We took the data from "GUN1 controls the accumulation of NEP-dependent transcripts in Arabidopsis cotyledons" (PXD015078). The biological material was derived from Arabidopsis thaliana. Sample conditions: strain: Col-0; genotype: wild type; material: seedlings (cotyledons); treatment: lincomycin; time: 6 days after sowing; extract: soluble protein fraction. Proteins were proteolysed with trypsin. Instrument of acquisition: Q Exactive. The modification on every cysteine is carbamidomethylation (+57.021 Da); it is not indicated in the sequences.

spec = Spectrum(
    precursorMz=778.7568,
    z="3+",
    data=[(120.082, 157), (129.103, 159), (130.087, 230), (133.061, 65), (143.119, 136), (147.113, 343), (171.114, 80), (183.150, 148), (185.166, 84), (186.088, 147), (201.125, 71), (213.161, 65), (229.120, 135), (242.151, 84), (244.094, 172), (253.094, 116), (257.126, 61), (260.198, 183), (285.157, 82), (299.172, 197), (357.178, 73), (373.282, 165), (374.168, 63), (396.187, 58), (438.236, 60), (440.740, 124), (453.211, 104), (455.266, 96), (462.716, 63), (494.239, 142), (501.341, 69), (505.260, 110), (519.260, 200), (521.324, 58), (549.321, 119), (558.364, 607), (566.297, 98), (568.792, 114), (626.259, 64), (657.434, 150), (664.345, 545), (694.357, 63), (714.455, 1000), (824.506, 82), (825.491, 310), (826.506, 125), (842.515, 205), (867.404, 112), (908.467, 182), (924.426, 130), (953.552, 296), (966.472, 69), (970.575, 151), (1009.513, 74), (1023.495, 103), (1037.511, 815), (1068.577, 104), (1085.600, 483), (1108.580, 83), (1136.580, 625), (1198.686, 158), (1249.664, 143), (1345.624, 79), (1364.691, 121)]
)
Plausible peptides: {"GILQHDPFEVLDQQGVGQLIK": "99%"}
Modifications: none; Molecular formula: C105H168N28O32; Mass error: +4.5 ppm; Bond coverage: 16 of 20; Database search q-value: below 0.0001; Neutral mass: 2333.249 Da; Residues whose order the peaks leave open: G1-I2, L3-H5, P7-F8
Explained peaks:
* 714.455 = y7
* 1037.511 = b9
* 1136.580 = b10
* 558.364 = y5
* 664.345 = b6
* 1085.600 = y10
* 147.113 = y1
* 825.491 = y8-NH3
* 953.552 = y9-NH3
* 130.087 = y1-NH3
* 842.515 = y8
* 519.260 = b9++
* 299.172 = internal GQL
* 260.198 = y2
* 908.467 = b8
* 244.094 = internal DQ
* 373.282 = y3
* 129.103 = y1-H2O
* 1198.686 = y11
* 120.082 = imm. F
* 970.575 = y9
* 657.434 = y6
* 186.088 = internal QG
* 1249.664 = b11
* 494.239 = internal LQHD
* 143.119 = a2
* 229.120 = internal EV
* 1364.691 = b12
* 549.321 = b5
* 253.094 = internal HD
* 568.792 = b10++
* 1068.577 = y10-NH3
* 185.166 = internal VL-CO
* 242.151 = internal LQ
* 1108.580 = a10
* 285.157 = internal QGV
* 171.114 = b2
* 1009.513 = a9
* 357.178 = internal LDQ
* 201.125 = internal EV-CO
* 501.341 = y4
* 213.161 = internal VL
* 257.126 = internal QQ
* 521.324 = a5